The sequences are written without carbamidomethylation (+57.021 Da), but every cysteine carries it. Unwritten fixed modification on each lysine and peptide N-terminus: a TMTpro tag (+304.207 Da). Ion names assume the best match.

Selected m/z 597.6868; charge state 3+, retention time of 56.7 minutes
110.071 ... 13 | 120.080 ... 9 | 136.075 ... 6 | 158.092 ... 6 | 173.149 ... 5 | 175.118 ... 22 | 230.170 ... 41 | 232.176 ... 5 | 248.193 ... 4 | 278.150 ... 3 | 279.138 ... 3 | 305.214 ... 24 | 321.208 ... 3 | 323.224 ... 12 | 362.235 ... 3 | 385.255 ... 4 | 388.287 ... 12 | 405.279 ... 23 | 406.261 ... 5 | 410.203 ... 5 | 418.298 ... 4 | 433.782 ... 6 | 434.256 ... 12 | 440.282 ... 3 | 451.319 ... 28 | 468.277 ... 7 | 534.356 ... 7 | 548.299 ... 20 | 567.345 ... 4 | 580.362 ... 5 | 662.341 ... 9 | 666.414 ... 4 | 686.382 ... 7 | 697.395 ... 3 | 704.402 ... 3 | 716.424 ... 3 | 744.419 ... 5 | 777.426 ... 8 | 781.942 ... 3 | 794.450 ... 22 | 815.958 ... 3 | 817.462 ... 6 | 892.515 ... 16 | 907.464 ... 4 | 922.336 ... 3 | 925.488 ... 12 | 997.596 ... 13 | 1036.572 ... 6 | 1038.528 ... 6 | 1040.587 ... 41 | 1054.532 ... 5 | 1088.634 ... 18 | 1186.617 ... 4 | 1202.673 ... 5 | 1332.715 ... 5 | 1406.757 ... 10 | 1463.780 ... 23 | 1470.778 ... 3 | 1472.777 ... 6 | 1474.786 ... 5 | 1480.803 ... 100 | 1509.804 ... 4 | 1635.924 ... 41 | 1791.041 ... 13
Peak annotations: 175.118 = y1+; 385.255 = y3+; 697.395 = y6+; 794.450 = y7+; 925.488 = y8+; 1054.532 = y9+; 433.782 = b2++; 997.596 = b3+; 158.092 = y1-NH3+; 777.426 = y7-NH3+; 1791.041 = precursor+; 305.214 = cleaved tag
Peptide candidates:
1) KEMPPTNPIR (confidence 90%)
Modifications: only the fixed ones | Precursor mass error: +0.9 ppm | Matched intensity: 19% | Backbone bonds with an ion: 6 of 9 | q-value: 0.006 | Source protein: 14-3-3 protein sigma (Sfn, O70456) | Stretches of unproven order: P5-N7, P8-I9

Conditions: The sample was obtained from Mus musculus. Recorded for this sample: material: chondrocytes; extract: total protein (unenriched); fraction: 10. The protease here was trypsin. Instrument used: Orbitrap Fusion Lumos.